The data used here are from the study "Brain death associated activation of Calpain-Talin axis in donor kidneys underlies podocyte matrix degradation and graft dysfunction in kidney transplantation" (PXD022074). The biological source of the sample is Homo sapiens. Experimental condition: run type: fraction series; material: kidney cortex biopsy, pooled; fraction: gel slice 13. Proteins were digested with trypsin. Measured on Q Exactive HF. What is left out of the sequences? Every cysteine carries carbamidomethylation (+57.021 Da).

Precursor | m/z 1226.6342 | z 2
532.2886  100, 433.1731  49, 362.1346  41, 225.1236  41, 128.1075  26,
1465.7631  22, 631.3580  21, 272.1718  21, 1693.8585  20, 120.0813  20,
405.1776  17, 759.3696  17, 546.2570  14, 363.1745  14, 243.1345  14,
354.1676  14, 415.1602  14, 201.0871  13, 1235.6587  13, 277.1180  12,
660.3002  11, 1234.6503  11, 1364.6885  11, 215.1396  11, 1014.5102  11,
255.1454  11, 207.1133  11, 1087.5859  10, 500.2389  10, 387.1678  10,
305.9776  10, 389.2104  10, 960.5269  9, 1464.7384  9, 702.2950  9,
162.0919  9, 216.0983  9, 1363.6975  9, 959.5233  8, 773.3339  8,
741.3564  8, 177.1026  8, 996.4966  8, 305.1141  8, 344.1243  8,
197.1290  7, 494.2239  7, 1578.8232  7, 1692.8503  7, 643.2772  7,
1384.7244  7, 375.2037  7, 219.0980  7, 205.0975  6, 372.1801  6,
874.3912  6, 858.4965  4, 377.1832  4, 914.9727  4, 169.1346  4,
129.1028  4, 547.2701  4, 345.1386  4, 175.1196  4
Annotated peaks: 219.10 y2 +EA, 494.22 y5 +AGF, 243.13 b2 +[Acetyl]-IS, 372.18 b3 +E, 500.24 b4 +Q, 702.30 b6 +SD, 773.33 b7 +A, 1014.51 b9 +KL, 1384.72 b12 +KEI, 201.09 y2-H2O, 405.18 y4-H2O, 225.12 b2-H2O, 354.17 b3-H2O, 996.50 b9-H2O, 914.97 b16-NH3 2+, 128.11 a1, 215.14 a2, 345.14 internal SEQ, 375.20 internal NFL, 120.08 immonium F
Matches:
1. [Acetyl]-ISEQSDAKLKEIVTNFLAGFEA: 40%
Neutral mass: 2451.254 Da